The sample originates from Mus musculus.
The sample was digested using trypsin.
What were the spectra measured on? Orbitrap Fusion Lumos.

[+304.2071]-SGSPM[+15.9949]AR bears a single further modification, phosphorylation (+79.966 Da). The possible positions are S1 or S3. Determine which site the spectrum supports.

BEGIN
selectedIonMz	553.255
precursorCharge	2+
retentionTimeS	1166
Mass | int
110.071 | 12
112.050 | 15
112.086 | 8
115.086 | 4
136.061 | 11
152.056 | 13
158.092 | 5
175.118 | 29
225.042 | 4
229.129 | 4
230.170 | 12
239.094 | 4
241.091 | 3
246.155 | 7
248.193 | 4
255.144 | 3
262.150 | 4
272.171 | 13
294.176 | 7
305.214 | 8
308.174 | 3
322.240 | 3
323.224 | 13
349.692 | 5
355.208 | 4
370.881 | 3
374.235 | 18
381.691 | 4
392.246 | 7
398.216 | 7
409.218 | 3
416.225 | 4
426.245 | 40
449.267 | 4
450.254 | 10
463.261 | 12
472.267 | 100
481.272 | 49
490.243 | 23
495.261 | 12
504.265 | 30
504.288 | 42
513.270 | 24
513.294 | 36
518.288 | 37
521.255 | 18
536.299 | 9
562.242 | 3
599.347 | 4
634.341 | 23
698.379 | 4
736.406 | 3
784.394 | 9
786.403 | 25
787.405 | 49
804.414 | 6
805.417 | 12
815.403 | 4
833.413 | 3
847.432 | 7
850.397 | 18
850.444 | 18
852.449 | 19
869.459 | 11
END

The modification must be on S3, not on S1, to fit b1 at 392.246 and b2 at 449.267. The modification is assigned to S3: [+304.2071]-SGS[+79.9663]PM[+15.9949]AR.

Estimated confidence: 0.99
Interpreted peaks: 112.086: immonium R-NH3; 158.092: y1-NH3; 175.118: y1; 229.129: y2-NH3; 246.155: y2; 305.214: intact tag; 392.246: b1; 426.245: y4-CH4SO; 449.267: b2; 490.243: y4; 504.265: p-H3PO4²⁺; 518.288: b3-H3PO4; 521.255: p-CH4SO²⁺; 833.413: b6-H3PO4